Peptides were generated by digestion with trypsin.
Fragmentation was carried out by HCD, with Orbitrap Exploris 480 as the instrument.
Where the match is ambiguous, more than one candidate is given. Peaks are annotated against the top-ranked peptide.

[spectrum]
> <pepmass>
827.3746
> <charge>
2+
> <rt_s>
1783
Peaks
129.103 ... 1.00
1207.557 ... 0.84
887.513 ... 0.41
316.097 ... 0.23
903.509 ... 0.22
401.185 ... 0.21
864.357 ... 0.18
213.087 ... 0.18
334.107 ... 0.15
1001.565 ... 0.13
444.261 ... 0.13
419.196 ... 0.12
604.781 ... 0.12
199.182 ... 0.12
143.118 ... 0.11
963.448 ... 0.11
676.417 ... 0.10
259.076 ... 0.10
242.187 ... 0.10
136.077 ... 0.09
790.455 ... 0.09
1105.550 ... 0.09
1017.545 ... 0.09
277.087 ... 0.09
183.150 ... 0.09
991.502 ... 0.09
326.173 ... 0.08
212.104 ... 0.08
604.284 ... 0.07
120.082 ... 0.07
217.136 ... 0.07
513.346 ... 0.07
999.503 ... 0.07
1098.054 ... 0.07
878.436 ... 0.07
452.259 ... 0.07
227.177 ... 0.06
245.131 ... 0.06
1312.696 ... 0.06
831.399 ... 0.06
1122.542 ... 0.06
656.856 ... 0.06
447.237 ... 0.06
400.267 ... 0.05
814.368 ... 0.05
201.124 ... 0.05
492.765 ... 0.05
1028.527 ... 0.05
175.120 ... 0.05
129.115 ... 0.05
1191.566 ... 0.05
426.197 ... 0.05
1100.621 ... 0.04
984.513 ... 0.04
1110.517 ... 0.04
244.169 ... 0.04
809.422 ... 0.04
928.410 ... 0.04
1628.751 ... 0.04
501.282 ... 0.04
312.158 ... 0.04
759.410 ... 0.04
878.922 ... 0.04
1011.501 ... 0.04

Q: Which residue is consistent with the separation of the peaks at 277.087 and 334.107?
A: The observed gap, 57.020, agrees with the residue mass of glycine (G), 57.021.

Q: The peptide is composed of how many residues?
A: 16 residues long.

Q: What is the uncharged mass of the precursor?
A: (m/z − 1.00728) × 2 = 1652.735 Da.

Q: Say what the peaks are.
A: 175.12 [y1 +R], 447.24 [y5], 864.36 [y9], 963.45 [y10 +V], 1110.52 [y11 +F], 1207.56 [y12 +P], 604.28 [y12(2+)], 277.09 [b2 +EM[Oxidation]], 334.11 [b3 +G], 213.09 [b2-CH4SO], 259.08 [b2-H2O], 316.10 [b3-H2O], 120.08 [Imm-F], 129.12 [Imm-R]

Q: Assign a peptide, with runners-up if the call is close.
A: EM[Oxidation]GIPFVGMNDSGGAR, probability 99%